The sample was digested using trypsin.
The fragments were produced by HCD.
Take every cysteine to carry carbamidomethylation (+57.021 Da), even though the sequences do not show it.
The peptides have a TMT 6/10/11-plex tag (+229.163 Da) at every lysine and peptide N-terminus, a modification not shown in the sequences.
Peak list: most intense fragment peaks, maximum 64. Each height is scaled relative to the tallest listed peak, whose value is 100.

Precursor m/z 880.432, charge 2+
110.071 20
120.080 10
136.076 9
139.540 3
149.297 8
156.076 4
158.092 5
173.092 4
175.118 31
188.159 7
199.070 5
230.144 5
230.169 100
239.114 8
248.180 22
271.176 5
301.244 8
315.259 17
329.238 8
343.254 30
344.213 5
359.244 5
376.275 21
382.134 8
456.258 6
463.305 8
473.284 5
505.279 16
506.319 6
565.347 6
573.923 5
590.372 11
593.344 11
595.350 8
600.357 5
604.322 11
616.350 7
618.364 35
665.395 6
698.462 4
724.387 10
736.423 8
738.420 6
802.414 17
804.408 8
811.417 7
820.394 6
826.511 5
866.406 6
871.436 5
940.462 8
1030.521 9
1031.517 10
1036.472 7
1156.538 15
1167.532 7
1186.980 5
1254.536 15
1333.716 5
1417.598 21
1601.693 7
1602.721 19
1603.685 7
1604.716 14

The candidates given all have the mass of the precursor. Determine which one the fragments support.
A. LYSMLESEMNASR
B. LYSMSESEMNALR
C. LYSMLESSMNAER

B
The b and y ion matches total 9 for A, 16 for B and 9 for C.

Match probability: 0.99
Peak identities:
m/z 175.118: y1
m/z 359.244: y3
m/z 473.284: y4
m/z 604.322: y5
m/z 820.394: y7
m/z 1036.472: y9
m/z 1167.532: y10
m/z 1254.536: y11
m/z 1417.598: y12
m/z 343.254: b1
m/z 506.319: b2
m/z 593.344: b3
m/z 724.387: b4
m/z 811.417: b5
m/z 940.462: b6
m/z 1156.538: b8
m/z 158.092: y1-NH3
m/z 271.176: y2-NH3
m/z 456.258: y4-NH3
m/z 315.259: a1
m/z 565.347: a3
m/z 871.436: parent-H2O^2+
m/z 136.076: imm. Y
m/z 230.169: whole tag